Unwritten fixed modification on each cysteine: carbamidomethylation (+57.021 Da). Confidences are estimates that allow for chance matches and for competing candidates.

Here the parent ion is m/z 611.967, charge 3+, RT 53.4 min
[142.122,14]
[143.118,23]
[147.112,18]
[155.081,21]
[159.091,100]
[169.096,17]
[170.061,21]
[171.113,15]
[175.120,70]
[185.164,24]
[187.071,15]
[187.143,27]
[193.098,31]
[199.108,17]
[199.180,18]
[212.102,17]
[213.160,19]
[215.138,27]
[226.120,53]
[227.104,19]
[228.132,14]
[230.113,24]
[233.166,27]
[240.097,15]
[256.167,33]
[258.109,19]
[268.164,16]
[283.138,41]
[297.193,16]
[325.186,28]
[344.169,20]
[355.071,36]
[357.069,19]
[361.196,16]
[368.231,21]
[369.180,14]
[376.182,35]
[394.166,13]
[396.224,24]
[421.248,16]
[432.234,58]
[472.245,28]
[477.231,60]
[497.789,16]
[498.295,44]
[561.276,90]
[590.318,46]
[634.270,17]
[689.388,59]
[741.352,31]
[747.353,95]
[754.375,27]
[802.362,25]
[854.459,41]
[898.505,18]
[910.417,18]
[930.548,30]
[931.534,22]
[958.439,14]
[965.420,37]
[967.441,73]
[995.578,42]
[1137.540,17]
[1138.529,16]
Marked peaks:
m/z 175.120: y1
m/z 361.196: y2
m/z 432.234: y3
m/z 561.276: y4
m/z 747.353: y5
m/z 910.417: y6
m/z 967.441: y7
m/z 1137.540: y9
m/z 215.138: b2
m/z 472.245: b4
m/z 754.375: b7
m/z 344.169: y2-NH3
m/z 325.186: b3-H2O
m/z 187.143: a2
m/z 228.132: internal-GLG
m/z 283.138: internal-PQG
m/z 396.224: internal-PQGL
m/z 159.091: imm. W
Suggested sequence: ITQEPQGLGYWEAWR (secure)
Mods: none
Calculated monoisotopic mass: 1832.8846 Da
Explained intensity: 40%
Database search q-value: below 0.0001
Taxon: Homo sapiens
Observed mass: 1832.879 Da

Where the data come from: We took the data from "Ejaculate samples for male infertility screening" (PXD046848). Origin (species): Homo sapiens. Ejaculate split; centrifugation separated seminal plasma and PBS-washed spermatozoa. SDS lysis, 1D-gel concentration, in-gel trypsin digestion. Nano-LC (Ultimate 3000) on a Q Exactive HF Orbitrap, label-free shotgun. Sample details: material: spermatozoa; clinical group: healthy normozoospermic fertile. Proteolysis: trypsin. The instrument used was Q Exactive HF.